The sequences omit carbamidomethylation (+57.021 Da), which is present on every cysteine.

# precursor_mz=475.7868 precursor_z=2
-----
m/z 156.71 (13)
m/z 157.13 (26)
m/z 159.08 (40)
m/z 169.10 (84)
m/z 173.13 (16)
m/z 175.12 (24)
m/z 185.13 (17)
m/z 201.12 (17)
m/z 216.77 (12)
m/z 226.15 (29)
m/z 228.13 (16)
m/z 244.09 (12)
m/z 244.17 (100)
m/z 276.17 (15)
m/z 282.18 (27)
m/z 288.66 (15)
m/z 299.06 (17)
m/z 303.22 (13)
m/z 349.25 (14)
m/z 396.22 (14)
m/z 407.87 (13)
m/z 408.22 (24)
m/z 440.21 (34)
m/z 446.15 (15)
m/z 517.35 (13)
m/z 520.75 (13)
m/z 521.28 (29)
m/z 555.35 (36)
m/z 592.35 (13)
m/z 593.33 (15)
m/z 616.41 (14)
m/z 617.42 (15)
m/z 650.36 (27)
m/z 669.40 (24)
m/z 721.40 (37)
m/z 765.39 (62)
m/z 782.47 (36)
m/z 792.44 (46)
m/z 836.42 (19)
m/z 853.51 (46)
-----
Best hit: PALNPTLPK
Match confidence: 99%
PTMs: none; Elemental formula: C44H75N11O12; Theoretical neutral mass: 949.5597 Da; Mass error: -0.7 ppm; Intensity explained: 38%; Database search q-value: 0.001; Neutral mass: 949.559 Da
Annotation: 244.17 y(2), 555.35 y(5), 669.40 y(6), 782.47 y(7), 853.51 y(8), 169.10 b(2), 282.18 b(3), 396.22 b(4), 226.15 y(2)-H2O

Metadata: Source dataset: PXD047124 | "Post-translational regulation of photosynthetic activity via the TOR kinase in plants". organism=Nicotiana benthamiana. Conditions of this sample: material: leaf; treatment: biotin labelling; extract: streptavidin enrichment of biotinylated proteins. Cleaved with trypsin. How were the spectra acquired? On Q Exactive, using HCD.